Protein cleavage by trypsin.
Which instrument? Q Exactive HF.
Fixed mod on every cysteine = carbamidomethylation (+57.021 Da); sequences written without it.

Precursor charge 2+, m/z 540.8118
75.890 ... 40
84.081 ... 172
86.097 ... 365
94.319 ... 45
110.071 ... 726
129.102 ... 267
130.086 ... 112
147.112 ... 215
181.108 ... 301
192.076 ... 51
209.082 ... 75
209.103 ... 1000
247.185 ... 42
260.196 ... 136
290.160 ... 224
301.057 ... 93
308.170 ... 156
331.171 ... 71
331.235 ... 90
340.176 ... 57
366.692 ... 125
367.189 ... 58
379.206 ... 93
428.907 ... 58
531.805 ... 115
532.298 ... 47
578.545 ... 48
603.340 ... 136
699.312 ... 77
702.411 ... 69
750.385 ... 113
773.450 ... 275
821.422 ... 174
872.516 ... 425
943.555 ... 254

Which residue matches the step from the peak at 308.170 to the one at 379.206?
Gap: 71.036 | Match: alanine (A) | Residue mass: 71.037

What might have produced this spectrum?
- HAVAVNSAALK 0.99

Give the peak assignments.
147.112 [y1] | 260.196 [y2] | 331.235 [y3] | 603.340 [y6] | 702.411 [y7] | 773.450 [y8] | 872.516 [y9] | 943.555 [y10] | 209.103 [b2] | 308.170 [b3] | 379.206 [b4] | 340.176 [b7++] | 750.385 [b8] | 821.422 [b9] | 129.102 [y1-H2O] | 130.086 [y1-NH3] | 290.160 [b3-H2O] | 331.171 [b7-H2O++] | 366.692 [b8-H2O++] | 181.108 [a2] | 531.805 [precursor-H2O++] | 532.298 [precursor-NH3++] | 84.081 [immonium K-NH3] | 86.097 [immonium L/I] | 110.071 [immonium H]

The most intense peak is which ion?
Identity of m/z 209.103: b2 - the first 2 residues (HA), charge 1+.

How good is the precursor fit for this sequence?
The calculated m/z comes out at 540.8116, for an error of +0.3 ppm.

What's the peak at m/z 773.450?
That's y8 at m/z 773.450, in other words the last 8 residues (AVNSAALK), charge 1+.